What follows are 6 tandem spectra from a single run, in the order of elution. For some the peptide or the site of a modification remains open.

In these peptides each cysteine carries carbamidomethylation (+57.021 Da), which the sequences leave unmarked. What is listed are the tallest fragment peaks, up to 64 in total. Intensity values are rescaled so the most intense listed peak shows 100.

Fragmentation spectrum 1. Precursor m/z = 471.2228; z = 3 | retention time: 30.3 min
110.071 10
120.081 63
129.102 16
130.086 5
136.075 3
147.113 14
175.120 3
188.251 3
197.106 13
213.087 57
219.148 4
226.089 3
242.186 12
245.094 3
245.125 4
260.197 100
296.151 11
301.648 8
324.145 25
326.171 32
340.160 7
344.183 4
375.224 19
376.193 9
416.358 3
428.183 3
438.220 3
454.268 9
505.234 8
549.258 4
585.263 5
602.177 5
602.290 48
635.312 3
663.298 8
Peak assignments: 175.120 is y1; 376.193 is y3; 505.234 is y4; 602.290 is y5; 301.648 is y5^2; 324.145 is b2; 549.258 is b4; 663.298 is b5; 245.125 is y2-NH3; 585.263 is y5-NH3; 296.151 is a2; 340.160 is internal PQN; 110.071 is immonium H; 120.081 is immonium F
Assignment: HWPQNFPENSR (0.99)
Mods: none
Share of listed intensity explained: 40%
Backbone bonds with an ion: 7 of 10
Order taken from the database: H1-W2, P3-Q4, N9-S10

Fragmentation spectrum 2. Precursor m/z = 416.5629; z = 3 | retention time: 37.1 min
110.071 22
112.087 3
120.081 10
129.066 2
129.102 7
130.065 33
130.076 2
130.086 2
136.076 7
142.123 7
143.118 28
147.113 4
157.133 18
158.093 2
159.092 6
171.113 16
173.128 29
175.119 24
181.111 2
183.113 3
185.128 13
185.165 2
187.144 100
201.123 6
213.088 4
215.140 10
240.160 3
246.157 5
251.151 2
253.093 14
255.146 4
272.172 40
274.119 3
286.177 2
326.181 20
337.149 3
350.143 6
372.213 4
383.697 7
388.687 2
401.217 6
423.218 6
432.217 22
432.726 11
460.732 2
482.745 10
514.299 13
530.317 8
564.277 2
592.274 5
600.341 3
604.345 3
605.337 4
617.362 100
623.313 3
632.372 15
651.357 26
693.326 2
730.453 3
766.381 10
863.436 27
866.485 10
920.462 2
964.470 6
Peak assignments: 175.119 is y1; 272.172 is y2; 401.217 is y3; 514.299 is y4; 651.357 is y5; 326.181 is y5^2; 766.381 is y6; 383.697 is y6^2; 863.436 is y7; 432.217 is y7^2; 482.745 is y8^2; 171.113 is b2; 158.093 is y1-NH3; 255.146 is y2-NH3; 423.218 is y7-H2O^2; 143.118 is a2; 286.177 is internal AIT; 592.274 is internal PDHLE; 110.071 is immonium H; 112.087 is immonium R-NH3
Assignment: VAITPDHLEPR (0.99)
Mods: none
Share of listed intensity explained: 38%
Backbone bonds with an ion: 9 of 10
Order taken from the database: V1-A2

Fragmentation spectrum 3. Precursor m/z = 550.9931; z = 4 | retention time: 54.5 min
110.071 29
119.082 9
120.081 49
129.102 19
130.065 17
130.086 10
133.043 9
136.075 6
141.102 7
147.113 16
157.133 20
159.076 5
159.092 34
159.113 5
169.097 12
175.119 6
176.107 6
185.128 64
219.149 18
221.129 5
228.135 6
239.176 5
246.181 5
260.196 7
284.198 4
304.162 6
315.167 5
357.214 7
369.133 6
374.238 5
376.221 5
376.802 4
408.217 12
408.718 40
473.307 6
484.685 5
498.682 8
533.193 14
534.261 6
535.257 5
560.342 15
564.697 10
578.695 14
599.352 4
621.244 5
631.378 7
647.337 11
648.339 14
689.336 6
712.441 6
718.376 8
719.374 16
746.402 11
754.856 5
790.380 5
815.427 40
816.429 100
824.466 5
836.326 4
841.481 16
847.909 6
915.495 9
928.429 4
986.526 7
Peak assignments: 147.113 is y1; 246.181 is y2; 374.238 is y3; 473.307 is y4; 560.342 is y5; 631.378 is y6; 746.402 is y7; 369.133 is b3; 836.326 is b7; 498.682 is b8^2; 578.695 is b9^2; 129.102 is y1-H2O; 130.086 is y1-NH3; 357.214 is y3-NH3; 133.043 is a1; 315.167 is internal SVQ; 110.071 is immonium H; 159.092 is immonium W
Assignment: CAHWSGHCCLWDASVQVK (0.99)
Mods: only the fixed ones
Share of listed intensity explained: 25%
Backbone bonds with an ion: 11 of 17
Order taken from the database: C1-H3, W4-H7, L10-W11

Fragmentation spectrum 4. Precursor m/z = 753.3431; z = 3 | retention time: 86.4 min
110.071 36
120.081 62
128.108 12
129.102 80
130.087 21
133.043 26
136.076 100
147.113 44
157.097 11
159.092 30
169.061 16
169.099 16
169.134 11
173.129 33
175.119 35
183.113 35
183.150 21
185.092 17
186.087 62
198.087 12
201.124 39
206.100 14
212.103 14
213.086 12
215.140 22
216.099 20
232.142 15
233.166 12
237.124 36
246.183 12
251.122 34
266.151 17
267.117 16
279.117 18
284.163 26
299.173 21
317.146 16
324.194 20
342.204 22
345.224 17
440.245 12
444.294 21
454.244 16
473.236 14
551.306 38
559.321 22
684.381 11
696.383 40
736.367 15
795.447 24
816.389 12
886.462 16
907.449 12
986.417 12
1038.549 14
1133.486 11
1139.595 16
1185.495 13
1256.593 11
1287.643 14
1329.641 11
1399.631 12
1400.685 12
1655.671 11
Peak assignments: 175.119 is y1; 232.142 is y2; 345.224 is y3; 444.294 is y4; 559.321 is y5; 696.383 is y6; 795.447 is y7; 1038.549 is y9; 1139.595 is y10; 201.124 is b2; 183.113 is b2-H2O; 284.163 is b3-H2O; 173.129 is a2; 110.071 is immonium H; 133.043 is immonium C(cam); 136.076 is immonium Y; 159.092 is immonium W
Assignment: VTTYCN[Deamidated]ETM[Oxidation]TGWVHDVLGR as its M+2 isotope (0.90)
Mods: deamidation on N6 and oxidation on M9
Share of listed intensity explained: 36%
Backbone bonds with an ion: 10 of 18
Order taken from the database: V1-T2, T3-M9, G11-W12

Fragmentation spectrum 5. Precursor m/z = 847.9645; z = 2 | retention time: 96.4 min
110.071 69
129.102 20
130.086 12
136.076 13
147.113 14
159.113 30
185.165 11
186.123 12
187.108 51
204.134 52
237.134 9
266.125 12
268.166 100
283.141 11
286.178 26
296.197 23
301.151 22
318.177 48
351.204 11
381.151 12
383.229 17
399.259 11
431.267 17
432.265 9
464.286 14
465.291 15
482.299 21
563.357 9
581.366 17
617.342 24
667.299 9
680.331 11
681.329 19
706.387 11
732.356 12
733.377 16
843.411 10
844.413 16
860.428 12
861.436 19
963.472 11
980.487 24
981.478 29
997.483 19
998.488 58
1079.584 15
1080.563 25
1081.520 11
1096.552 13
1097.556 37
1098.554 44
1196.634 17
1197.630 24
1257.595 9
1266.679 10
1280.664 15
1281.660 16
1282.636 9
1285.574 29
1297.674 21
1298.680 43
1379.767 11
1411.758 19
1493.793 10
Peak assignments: 147.113 is y1; 204.134 is y2; 318.177 is y3; 431.267 is y4; 617.342 is y5; 860.428 is y7; 997.483 is y8; 1096.552 is y9; 187.108 is b2; 286.178 is b3; 399.259 is b4; 129.102 is y1-H2O; 130.086 is y1-NH3; 186.123 is y2-H2O; 301.151 is y3-NH3; 268.166 is b3-H2O; 482.299 is b5-H2O; 581.366 is b6-H2O; 159.113 is a2; 237.134 is internal VH; 266.125 is internal HQ; 381.151 is internal HQD; 110.071 is immonium H
Assignment: VSVLTVVHQDWLNGK (0.99)
Mods: none
Share of listed intensity explained: 46%
Backbone bonds with an ion: 11 of 14
Order taken from the database: V1-S2, T5-V6, Q9-D10

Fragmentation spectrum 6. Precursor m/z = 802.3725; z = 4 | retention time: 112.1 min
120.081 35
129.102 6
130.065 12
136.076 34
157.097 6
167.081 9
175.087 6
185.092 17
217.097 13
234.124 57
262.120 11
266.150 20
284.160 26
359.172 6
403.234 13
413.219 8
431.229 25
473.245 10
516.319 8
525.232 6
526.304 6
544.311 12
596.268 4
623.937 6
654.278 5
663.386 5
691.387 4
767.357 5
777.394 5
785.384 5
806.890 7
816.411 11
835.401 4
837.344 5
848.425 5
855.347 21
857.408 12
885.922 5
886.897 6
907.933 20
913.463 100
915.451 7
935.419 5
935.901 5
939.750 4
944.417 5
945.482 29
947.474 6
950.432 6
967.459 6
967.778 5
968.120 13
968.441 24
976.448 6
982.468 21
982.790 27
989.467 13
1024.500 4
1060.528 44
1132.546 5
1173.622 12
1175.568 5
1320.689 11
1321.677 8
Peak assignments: nothing assigned
Assignment: unassigned

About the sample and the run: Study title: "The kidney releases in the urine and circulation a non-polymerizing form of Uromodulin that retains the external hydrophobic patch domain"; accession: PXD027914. organism=Homo sapiens. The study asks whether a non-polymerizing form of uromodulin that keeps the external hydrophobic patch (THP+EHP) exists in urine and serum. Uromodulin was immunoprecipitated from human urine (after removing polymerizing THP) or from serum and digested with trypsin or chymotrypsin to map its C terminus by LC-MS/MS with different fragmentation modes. Conditions of this sample: material: urine; method: Orbitrap Exploris 480, FAIMS 3 compensation voltages, 180 min gradient. Proteins were digested with trypsin. The fragmentation method was HCD.